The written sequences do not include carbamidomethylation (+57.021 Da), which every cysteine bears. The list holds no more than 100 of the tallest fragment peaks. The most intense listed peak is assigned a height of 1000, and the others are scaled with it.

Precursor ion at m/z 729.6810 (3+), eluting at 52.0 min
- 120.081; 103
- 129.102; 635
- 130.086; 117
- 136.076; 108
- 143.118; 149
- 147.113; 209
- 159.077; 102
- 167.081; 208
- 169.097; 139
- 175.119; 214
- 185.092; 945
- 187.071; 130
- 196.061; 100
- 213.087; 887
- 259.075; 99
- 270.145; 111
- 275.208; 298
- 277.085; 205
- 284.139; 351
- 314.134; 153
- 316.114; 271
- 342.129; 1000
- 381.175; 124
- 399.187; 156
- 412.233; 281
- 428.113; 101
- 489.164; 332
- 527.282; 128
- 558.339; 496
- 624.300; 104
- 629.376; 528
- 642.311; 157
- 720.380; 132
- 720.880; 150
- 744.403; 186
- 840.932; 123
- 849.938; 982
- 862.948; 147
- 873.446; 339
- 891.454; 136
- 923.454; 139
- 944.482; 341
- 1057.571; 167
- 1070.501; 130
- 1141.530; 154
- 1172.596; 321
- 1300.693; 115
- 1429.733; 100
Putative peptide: [Acetyl]-DAEMPATEKDLAEDAPWKK, 0.99
Calculated monoisotopic mass: 2186.0202 Da; Share of listed intensity explained: 51%; Backbone bonds with an ion: 12 of 18; Source protein: Filamin-A (FLNA, P21333); Position in protein: 25-43; Precursor neutral mass: 2186.021 Da; Order not fixed by the main ion series: D1-M4, P5-T7, P16-W17
Annotated peaks: y1 at 147.113, y2 at 275.208, y4 at 558.339, y5 at 629.376, y6 at 744.403, y7 at 873.446, y8 at 944.482, y9 at 1057.571, y10 at 1172.596, y11 at 1300.693, y12 at 1429.733, y15 2+ at 849.938, b4 at 489.164, y1-H2O at 129.102, y1-NH3 at 130.086, y15-H2O 2+ at 840.932, int. PAT at 270.145, int. AED at 316.114, int. PATE at 399.187, int. PWK at 412.233, int. PATEK at 527.282, int. PATEKD at 642.311

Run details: The specimen is from Homo sapiens. Sample conditions: clinical group: histologically normal; time: adult; material: urinary bladder; extract: SDS-PAGE gel protein fractionation; method: gel fractionation, LTQ Orbitrap Elite; fraction: 21. Digestion of the proteins employed trypsin. Frag. method: HCD.